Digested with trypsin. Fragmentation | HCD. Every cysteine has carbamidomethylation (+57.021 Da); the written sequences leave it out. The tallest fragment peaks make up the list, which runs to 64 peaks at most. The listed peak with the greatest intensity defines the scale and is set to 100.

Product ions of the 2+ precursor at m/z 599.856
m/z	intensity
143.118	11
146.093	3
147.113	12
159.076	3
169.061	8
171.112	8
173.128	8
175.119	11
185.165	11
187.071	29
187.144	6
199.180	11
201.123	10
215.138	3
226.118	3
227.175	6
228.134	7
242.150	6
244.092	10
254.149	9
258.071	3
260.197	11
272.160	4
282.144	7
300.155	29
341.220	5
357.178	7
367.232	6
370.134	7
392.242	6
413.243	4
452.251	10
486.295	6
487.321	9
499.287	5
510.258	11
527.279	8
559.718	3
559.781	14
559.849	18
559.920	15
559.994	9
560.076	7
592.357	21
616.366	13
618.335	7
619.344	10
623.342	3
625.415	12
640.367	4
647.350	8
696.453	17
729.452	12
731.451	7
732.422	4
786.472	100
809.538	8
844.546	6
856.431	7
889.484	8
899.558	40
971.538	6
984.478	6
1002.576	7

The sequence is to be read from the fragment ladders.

Precursor (2+) at m/z 599.856: neutral mass 1197.697 Da.

y-ion series, C-terminus onward, starting at 19.018 (water plus a proton):
y1 147.113: +128.095 = K
y2 260.197: +113.084 = L/I
y4 487.321: +227.124 = a mass that would fit A + R, or L/I + N, or Q + V
y5 616.366: +129.045 = tentatively E
y6 729.452: +113.086 = L/I
y7 786.472: +57.020 = G
y8 899.558: +113.086 = L/I
Taking the last y ion from MH+ leaves 299.15 = a mass that would fit L/I + W

b series, N-terminal residue first, counted from a proton (1.007):
b? 187.071: +186.064 = a mass that would fit W, or A + D, or E + G
b? 300.155: +113.084 = L/I
b? 413.243: +113.088 = L/I

Partial sequence: [gap 186.064]LLGL[gap 129.045][gap 227.124]LK. Each L may be isoleucine.

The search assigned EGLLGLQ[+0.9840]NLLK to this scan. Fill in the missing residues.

EG accounts for the 186.064 gap (calc. 186.064).
Q[+0.9840] accounts for the 129.045 gap (calc. 129.043).
NL accounts for the 227.124 gap (calc. 227.127).
Calculated mass 1197.697 Da; observed 1197.697 Da.

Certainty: 95%
Matched peaks: 147.11: y1, 260.20: y2, 487.32: y4, 616.37: y5, 729.45: y6, 786.47: y7, 899.56: y8, 187.07: b2, 300.16: b3, 413.24: b4, 169.06: b2-18, 282.14: b3-18, 452.25: b5-18, 159.08: a2, 272.16: a3, 143.12: int. GL-28, 171.11: int. GL, 199.18: int. LL-28, 227.18: int. LL, 228.13: int. NL, 244.09: int. Q[+0.9840]N, 341.22: int. NLL, 357.18: int. LQ[+0.9840]N